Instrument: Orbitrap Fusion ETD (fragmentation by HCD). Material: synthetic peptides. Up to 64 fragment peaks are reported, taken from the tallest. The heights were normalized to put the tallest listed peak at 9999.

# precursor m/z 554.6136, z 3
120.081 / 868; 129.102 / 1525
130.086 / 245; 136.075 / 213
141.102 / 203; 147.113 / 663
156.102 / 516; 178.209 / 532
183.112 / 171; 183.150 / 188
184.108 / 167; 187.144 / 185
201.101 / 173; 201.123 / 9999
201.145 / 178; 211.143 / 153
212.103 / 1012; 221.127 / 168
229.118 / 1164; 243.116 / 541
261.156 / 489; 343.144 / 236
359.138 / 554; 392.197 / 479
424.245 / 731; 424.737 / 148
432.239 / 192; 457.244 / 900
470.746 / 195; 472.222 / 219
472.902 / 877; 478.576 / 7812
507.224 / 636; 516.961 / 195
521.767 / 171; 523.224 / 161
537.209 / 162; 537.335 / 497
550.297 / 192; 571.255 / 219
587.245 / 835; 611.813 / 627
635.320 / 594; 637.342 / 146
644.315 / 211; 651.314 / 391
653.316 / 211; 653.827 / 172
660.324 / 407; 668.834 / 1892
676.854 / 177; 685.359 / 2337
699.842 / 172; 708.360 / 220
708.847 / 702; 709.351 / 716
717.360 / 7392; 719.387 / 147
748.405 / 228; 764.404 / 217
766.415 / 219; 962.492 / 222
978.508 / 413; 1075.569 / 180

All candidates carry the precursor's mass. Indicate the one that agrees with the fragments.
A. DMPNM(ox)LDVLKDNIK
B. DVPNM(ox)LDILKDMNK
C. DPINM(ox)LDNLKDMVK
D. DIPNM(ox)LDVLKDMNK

D

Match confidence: secure
Marked peaks:
201.123	a2
478.576	y12^3
717.360	y12^2
685.359	y12-CH4SO^2
668.834	y11^2
129.102	y1-H2O
229.118	b2
212.103	PN internal
587.245	b5
424.245	y7^2
709.351	y12-NH3^2 M+1
708.847	y12-NH3^2
147.113	y1
507.224	y4
611.813	y10^2
635.320	y5
359.138	PNM(ox) internal
261.156	y2
392.197	y3
660.324	y11-NH3^2
130.086	y1-NH3
748.405	y6
962.492	y8
708.360	y12-H2O^2
472.222	IPNM(ox) internal
183.150	IP-CO internal
1075.569	y9
184.108	PN-CO internal
211.143	IP internal